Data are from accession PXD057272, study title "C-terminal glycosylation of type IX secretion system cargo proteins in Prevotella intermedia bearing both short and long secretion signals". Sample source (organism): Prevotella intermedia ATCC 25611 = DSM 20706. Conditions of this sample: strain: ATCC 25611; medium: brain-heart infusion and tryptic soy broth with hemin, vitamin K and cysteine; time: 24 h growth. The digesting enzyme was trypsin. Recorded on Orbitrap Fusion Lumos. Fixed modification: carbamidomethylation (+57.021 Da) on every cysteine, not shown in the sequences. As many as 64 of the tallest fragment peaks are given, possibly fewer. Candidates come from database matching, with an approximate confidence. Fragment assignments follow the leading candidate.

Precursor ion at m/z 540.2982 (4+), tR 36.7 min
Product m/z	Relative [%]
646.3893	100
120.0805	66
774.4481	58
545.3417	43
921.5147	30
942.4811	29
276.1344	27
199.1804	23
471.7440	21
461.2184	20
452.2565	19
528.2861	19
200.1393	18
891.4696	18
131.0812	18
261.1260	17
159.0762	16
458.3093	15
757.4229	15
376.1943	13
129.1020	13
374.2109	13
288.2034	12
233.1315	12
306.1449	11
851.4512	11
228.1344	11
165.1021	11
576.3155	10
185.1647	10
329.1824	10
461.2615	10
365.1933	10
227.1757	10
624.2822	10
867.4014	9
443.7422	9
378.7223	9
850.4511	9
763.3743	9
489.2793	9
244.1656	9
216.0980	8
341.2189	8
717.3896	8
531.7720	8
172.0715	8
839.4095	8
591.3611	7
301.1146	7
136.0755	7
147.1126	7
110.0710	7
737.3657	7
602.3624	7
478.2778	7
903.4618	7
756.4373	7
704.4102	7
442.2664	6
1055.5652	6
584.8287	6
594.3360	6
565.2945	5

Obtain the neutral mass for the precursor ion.
The value is 2157.164 Da, the product of (m/z − 1.00728) and 4.

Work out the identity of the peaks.
  147.1126 y_1 +K
  244.1656 y_2 +P
  594.3360 y_5 +HVN
  942.4811 y_9
  471.7440 y_9 2+
  1055.5652 y_10 +I
  528.2861 y_10 2+
  584.8287 y_11 2+ +I
  228.1344 b_2 +VQ
  365.1933 b_3 +H
  478.2778 b_4 +L
  591.3611 b_5 +I
  891.4696 b_8 +ENG
  851.4512 b_16 2+
  129.1020 y_1-H2O
  576.3155 y_11-NH3 2+
  200.1393 a_2
  301.1146 internal ENG
  110.0710 H immonium
  120.0805 F immonium

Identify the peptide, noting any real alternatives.
VQHLIENGVIIGSGFHVNPK
Confidence: 0.99
Apparently also in the isolation window: NLLLYPCGK (2+, m/z 539.29): b_3 341.2189, y_4 461.2184, y_5 624.2822, y_6 737.3657, y_7 850.4511